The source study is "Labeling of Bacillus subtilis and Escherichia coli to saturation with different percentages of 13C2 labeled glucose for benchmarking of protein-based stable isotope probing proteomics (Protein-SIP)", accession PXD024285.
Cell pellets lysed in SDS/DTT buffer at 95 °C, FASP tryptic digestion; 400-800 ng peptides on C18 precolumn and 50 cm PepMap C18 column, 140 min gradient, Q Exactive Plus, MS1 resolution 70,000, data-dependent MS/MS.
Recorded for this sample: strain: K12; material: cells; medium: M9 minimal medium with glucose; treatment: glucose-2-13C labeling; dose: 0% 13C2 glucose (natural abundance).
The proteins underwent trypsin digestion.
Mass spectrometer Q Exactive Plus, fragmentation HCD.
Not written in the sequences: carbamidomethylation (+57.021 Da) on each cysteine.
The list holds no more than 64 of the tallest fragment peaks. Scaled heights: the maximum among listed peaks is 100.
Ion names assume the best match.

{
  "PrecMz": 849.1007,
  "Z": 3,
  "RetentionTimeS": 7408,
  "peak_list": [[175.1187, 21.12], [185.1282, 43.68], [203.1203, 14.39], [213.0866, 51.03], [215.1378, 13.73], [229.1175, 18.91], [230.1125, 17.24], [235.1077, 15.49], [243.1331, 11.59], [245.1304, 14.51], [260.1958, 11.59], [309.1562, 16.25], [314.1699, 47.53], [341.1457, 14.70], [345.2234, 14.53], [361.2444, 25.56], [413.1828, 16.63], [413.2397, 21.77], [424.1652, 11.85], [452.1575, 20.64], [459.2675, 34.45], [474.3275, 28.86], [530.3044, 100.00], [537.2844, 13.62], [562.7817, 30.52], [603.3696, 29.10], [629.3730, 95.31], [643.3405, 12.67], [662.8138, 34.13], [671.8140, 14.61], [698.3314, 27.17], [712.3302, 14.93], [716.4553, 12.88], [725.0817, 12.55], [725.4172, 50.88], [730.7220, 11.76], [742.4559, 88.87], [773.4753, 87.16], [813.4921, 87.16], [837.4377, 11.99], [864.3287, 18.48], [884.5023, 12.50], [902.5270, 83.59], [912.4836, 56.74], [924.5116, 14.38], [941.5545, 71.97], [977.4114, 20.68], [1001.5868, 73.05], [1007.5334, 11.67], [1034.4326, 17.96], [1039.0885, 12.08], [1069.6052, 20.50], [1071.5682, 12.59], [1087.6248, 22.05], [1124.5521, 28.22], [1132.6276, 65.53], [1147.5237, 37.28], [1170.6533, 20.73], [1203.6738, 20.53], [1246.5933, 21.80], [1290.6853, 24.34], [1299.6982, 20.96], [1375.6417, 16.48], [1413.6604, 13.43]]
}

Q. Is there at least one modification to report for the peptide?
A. No modification to report.

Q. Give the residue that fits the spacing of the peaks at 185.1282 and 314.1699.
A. The spacing of 129.0417 matches glutamate (E), whose residue mass is 129.0426.

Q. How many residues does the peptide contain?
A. 24 residues long.

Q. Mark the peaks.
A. 260.20 -> y2, 361.24 -> y3, 474.33 -> y4, 603.37 -> y5, 716.46 -> y6, 773.48 -> y7, 902.53 -> y8, 1001.59 -> y9, 1132.63 -> y10, 1203.67 -> y11, 1290.69 -> y12, 185.13 -> b2, 314.17 -> b3, 413.24 -> b4, 912.48 -> b9, 1124.55 -> b11, 562.78 -> b11²⁺, 671.81 -> b13²⁺, 1413.66 -> b14, 884.50 -> y8-H2O, 662.81 -> b13-H2O²⁺, 698.33 -> b14-H2O²⁺, 213.09 -> internal-PD, 215.14 -> internal-LT, 229.12 -> internal-EV, 243.13 -> internal-LE

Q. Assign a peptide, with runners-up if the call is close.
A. ALEVADKANPDMSAMVEGIELTLK (99%)

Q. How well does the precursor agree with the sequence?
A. Taking 849.1011 as the calculated m/z, the error equals -0.5 ppm.

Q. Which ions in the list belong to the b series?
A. b2, b3, b4, b9, b11, b13 and b14.

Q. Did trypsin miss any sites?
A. Count: 1. Location: after K7.